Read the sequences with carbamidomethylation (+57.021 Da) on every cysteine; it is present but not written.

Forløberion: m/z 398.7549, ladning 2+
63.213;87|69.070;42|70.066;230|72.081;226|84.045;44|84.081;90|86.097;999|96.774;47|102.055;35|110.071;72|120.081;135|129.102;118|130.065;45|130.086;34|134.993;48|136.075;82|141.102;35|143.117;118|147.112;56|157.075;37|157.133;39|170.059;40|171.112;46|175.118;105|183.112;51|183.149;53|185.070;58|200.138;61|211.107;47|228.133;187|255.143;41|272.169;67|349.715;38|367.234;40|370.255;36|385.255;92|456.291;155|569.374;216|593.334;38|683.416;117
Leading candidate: INLALPR - 99%
Calculated mass: 795.4967 Da
Mass error: -1.8 ppm
Share of listed intensity explained: 56%
Cleavages seen: 6 of 6
Observed mass: 795.495 Da
Residues whose order the peaks leave open: none
Fragment matches:
70.066: immonium P
86.097: immonium L/I
175.118: y1+
200.138: a2+
211.107: b2-NH3+
228.133: b2+
255.143: y2-NH3+
272.169: y2+
385.255: y3+
456.291: y4+
569.374: y5+
683.416: y6+

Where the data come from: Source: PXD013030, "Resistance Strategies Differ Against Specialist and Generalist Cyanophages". The sample: organism: Synechococcus; treatment: cyanophage infection. For digestion, trypsin was used. Which instrument and fragmentation? Q Exactive and HCD.